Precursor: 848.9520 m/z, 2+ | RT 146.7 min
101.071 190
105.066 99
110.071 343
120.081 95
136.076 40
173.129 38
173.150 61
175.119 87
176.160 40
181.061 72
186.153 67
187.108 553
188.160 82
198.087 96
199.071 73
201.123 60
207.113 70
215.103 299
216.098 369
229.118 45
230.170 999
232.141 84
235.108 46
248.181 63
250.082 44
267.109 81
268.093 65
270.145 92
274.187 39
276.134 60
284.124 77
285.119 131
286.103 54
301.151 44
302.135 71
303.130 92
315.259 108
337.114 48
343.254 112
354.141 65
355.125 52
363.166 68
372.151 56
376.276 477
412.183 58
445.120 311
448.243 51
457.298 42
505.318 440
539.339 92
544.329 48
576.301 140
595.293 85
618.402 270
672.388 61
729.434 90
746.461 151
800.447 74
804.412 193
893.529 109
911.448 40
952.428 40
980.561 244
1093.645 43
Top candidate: DVSQSSISFQIEK(+229.16) 0.99
Modifications: a TMT 6/10/11-plex tag on K13
Monoisotopic mass: 1695.8882 Da
Error: +0.7 ppm
Share of listed intensity explained: 53%
Cleavages seen: 9 of 12
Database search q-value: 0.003
Species: Homo sapiens
Precursor neutral mass: 1695.889 Da
Peak annotations: 230.170 = whole tag | 187.108 = a2 | 376.276 = y1 | 505.318 = y2 | 215.103 = b2 | 618.402 = y3 | 980.561 = y6 | 101.071 = imm Q | 746.461 = y4 | 285.119 = internal SQS-H2O | 893.529 = y5 | 120.081 = imm F | 303.130 = internal SQS | 729.434 = y4-NH3 | 284.124 = b3-H2O | 302.135 = b3 | 363.166 = internal SFQ | 412.183 = b4-H2O | 1093.645 = y7

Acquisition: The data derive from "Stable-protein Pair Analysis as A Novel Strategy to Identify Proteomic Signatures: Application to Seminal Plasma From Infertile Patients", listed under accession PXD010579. Organism: Homo sapiens. The sample: material: seminal plasma. Peptides were generated by digestion with trypsin. Tandem mass spectra were obtained on LTQ Orbitrap Velos by means of HCD fragmentation.